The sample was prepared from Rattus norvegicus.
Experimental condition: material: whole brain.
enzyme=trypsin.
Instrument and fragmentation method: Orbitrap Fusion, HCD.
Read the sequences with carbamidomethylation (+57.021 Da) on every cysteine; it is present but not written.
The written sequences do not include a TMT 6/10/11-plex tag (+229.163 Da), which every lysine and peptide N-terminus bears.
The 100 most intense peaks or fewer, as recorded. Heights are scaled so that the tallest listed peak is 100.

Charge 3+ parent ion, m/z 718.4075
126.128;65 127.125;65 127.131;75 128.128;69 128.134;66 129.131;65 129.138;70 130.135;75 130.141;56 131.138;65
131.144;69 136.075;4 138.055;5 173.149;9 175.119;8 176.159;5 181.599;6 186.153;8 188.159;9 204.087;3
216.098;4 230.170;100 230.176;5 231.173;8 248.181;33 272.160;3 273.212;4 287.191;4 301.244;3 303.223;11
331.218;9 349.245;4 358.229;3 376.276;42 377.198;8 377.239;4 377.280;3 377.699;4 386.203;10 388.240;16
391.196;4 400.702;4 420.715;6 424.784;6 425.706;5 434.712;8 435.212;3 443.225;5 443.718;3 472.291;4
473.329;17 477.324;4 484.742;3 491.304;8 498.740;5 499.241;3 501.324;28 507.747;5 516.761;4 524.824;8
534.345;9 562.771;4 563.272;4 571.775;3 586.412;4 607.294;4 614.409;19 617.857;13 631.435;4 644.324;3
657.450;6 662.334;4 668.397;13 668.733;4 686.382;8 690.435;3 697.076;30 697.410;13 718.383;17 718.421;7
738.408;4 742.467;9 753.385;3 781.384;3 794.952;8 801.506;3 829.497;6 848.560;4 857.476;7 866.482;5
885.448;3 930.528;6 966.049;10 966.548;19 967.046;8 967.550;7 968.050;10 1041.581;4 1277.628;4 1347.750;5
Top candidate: TGLLQSM[+15.9949]EAEKDK
P(correct): 0.99
Modifications: oxidation on M7
Backbone bonds with an ion: 10 of 12
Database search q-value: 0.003
Protein's organism: Rattus norvegicus
Order not shown by the fragments: M7-E8, A9-E10
What each peak is: 126.128 tag reporter, 127.125 tag reporter, 127.131 tag reporter, 128.128 tag reporter, 128.134 tag reporter, 129.131 tag reporter, 129.138 tag reporter, 130.135 tag reporter, 130.141 tag reporter, 131.138 tag reporter, 131.144 tag reporter, 230.170 tag ion, 231.173 tag ion M+1, 303.223 a1, 331.218 b1, 376.276 y1, 377.280 y1 M+1, 388.240 b2, 424.784 y3^2, 473.329 a3, 491.304 y2, 501.324 b3, 524.824 y5^2, 586.412 a4, 614.409 b4, 697.076 p-CH4SO^3, 697.410 p-CH4SO^3 M+1, 742.467 b5, 801.506 a6, 829.497 b6, 848.560 y3, 1041.581 b8-CH4SO, 1347.750 y8-CH4SO